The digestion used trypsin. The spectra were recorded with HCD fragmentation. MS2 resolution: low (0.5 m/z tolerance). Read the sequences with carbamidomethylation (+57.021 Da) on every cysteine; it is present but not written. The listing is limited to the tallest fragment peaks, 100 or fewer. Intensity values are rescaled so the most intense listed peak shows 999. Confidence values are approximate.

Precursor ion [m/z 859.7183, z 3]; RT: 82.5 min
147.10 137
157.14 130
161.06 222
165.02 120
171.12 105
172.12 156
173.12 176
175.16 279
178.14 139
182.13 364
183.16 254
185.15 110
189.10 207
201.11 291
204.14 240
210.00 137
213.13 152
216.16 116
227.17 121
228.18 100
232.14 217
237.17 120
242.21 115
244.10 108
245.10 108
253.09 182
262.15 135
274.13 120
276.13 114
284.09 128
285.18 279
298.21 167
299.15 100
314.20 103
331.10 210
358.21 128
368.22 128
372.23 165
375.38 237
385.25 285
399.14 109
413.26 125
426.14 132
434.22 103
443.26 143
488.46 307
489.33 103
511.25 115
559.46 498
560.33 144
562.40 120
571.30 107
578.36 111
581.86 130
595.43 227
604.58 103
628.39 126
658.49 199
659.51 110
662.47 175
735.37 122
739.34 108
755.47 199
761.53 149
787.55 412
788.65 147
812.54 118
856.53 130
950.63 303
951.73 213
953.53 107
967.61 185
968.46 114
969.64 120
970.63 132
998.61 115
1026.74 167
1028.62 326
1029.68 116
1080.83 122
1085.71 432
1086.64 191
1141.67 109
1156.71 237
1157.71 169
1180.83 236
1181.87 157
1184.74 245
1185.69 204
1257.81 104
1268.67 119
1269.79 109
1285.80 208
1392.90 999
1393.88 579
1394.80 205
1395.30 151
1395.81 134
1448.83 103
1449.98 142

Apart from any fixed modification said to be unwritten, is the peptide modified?
None to report.

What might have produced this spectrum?
DLRPICGTDGVTYTNDCLLCAY - confident, 99%

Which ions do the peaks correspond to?
182.13: y_1 | 253.09: y_2 | 413.26: y_3 | 385.25: b_3 | 595.43: b_5 | 755.47: b_6 | 812.54: b_7 | 1085.71: b_10 | 1184.74: b_11 | 1285.80: b_12 | 1448.83: b_13 | 1026.74: b_18(2+) | 1028.62: y_8 or b_9 | 1086.64: b_10 13C | 1185.69: b_11 13C

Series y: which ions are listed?
y1, y2 and y3.